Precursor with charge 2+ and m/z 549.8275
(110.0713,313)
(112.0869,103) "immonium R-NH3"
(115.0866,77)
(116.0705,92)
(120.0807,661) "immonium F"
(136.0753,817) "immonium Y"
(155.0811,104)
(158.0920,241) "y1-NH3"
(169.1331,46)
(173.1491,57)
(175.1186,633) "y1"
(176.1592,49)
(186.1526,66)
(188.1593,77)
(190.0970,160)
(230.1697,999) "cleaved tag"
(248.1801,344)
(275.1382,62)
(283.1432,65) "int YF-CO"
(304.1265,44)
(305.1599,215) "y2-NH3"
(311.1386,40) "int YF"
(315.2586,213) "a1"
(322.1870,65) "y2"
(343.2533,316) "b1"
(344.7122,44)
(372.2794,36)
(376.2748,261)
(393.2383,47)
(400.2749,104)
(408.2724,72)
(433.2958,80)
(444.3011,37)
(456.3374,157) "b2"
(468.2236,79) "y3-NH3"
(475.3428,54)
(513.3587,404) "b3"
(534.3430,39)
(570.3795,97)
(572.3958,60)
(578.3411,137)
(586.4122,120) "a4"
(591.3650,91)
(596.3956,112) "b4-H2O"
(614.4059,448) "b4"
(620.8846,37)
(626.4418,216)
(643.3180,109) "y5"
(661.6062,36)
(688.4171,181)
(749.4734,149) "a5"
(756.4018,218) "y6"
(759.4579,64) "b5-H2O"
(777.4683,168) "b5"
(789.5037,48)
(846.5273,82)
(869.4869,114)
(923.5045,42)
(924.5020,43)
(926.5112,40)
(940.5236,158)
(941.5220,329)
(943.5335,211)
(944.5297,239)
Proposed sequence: (tmt)-LLGTYFR
P(correct): 99%
Other possibilities: -
PTMs: a TMT 6/10/11-plex tag on the N-terminus
Theoretical neutral mass: 1097.6436 Da
Precursor error: -2.9 ppm
Share of listed intensity explained: 59%
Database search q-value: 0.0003
From protein: Dedicator of cytokinesis protein 9 (Dock9, Q8BIK4)
Position in protein: 1764-1770
Taxon: Mus musculus
Residues the ladder does not order: none

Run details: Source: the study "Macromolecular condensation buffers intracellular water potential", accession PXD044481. The sample under study is from Mus musculus. Experimental condition: material: primary lung fibroblasts; tmt channels: control, hypoosmotic, hyperosmotic, low temperature, high temperature (duplicates) mixed in one run. For digestion, trypsin was used. Data were collected with HCD fragmentation on Q Exactive.